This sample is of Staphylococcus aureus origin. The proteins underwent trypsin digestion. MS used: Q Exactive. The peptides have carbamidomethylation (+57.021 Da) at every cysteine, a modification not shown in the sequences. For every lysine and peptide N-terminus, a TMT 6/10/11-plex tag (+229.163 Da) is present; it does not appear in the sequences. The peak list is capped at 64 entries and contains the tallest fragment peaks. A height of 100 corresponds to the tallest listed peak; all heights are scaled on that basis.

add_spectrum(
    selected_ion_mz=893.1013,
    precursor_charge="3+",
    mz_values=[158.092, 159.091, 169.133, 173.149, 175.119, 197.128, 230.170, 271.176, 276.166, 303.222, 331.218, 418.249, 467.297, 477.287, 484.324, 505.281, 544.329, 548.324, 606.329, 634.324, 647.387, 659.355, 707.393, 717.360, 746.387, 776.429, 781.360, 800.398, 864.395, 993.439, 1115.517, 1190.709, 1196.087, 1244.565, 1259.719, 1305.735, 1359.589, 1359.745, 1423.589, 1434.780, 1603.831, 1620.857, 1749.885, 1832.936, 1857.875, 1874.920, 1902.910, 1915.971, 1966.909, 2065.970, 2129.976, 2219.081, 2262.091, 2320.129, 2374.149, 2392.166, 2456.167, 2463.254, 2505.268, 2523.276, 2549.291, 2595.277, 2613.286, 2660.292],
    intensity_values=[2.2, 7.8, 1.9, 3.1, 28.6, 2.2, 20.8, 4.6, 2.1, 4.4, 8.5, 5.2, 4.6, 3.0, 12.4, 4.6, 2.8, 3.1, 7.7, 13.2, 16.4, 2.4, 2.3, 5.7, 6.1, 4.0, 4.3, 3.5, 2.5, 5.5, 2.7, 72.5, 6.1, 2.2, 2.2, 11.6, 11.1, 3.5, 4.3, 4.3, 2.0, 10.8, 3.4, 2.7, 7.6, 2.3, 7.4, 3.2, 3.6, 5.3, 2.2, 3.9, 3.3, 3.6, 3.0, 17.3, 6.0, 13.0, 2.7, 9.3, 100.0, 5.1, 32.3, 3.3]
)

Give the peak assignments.
175.119: y1 +R, 484.324: y4 +PVI, 647.387: y5 +Y, 776.429: y6 +E, 1190.709: y8 +GK, 1305.735: y9 +D, 1434.780: y10 +E, 1620.857: y11 +W, 1749.885: y12 +E, 331.218: b1 +T, 418.249: b2 +S, 505.281: b3 +S, 634.324: b4 +E, 781.360: b5 +M(+15.99), 158.092: y1-NH3, 271.176: y2-NH3, 467.297: y4-NH3, 1603.831: y11-NH3, 1832.936: y13-CH4SO, 717.360: b5-CH4SO, 864.395: b6-CH4SO, 993.439: b7-CH4SO, 1423.589: b10-CH4SO, 1966.909: b13-CH4SO, 2129.976: b14-CH4SO, 303.222: a1, 477.287: a3, 606.329: a4, 169.133: PV-CO internal, 197.128: PV internal, 544.329: GKE internal, 659.355: EDGK internal, 707.393: GKEY internal, 159.091: immonium W, 230.170: intact tag

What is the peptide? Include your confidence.
TSSEM(+15.99)M(+15.99)EWEDGKEYPVIR (near certain)

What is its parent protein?
Large ribosomal subunit protein bL31B (rpmE2, P66195), residues 30 to 47.

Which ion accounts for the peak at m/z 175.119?
It is y1 at m/z 175.119: the last residue (R), charge 1+.

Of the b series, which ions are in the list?
b1, b2, b3, b4 and b5.

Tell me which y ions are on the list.
y1, y4, y5, y6, y8, y9, y10, y11 and y12.